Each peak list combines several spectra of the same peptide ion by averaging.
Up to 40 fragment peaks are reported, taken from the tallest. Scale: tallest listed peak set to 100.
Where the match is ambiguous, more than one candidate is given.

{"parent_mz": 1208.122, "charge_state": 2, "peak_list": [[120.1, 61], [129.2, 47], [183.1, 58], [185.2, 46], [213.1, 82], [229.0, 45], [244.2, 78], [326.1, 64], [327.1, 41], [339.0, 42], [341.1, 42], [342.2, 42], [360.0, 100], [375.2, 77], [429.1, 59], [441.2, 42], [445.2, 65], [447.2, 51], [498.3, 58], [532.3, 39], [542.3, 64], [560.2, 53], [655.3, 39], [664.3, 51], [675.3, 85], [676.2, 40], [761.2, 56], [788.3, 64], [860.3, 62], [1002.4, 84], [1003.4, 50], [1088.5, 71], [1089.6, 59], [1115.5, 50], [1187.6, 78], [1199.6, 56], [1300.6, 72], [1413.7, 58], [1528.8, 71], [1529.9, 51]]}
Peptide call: LPDFSLDVDLIVEVVEQEMPK
Posterior probability: 99%
PTMs: none
Monoisotopic mass: 2414.2291 Da
Intensity explained: 59%
Backbone bonds with an ion: 12 of 20
Marked peaks: b9 = 1002.4; y10 = 1187.6; y2 = 244.2; y3 = 375.2; y11 = 1300.6; y13 = 1528.8; y9 = 1088.5; a4 = 445.2; b3 = 326.1; b7 = 788.3; b5-H2O = 542.3; y7 = 860.3; imm F = 120.1; y9 M+1 = 1089.6; a2 = 183.1; y12 = 1413.7; y6 = 761.2; b5 = 560.2; y13 M+1 = 1529.9; b9 M+1 = 1003.4; b10 = 1115.5; b6-H2O = 655.3

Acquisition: The biological material was derived from Zea mays. The spectra were recorded with HCD fragmentation. MS2 resolution: low (0.5 m/z tolerance).